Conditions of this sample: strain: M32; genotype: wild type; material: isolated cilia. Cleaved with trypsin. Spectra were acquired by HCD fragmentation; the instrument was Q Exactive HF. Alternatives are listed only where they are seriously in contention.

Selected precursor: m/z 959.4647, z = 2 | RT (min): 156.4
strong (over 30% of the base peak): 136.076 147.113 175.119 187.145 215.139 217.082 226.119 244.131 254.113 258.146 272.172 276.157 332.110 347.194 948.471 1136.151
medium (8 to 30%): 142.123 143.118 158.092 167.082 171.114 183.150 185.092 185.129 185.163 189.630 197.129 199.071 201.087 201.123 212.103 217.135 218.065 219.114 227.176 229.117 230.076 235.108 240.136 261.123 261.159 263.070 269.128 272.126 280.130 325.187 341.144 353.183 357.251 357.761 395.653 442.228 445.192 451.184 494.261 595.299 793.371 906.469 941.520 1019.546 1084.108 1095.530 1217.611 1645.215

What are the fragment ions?
147.113 y(1)
276.157 y(2)
347.194 y(3)
494.261 y(4)
595.299 y(5)
215.139 b(2)
445.192 b(4)
948.471 b(8)
258.146 y(2)-H2O
793.371 y(7)-CH4SO
1019.546 y(9)-CH4SO
197.129 b(2)-H2O
187.145 a(2)
332.110 internal-TDD

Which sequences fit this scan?
ITDDFDKLLM[Oxidation]DTFAEK (prob. 0.99)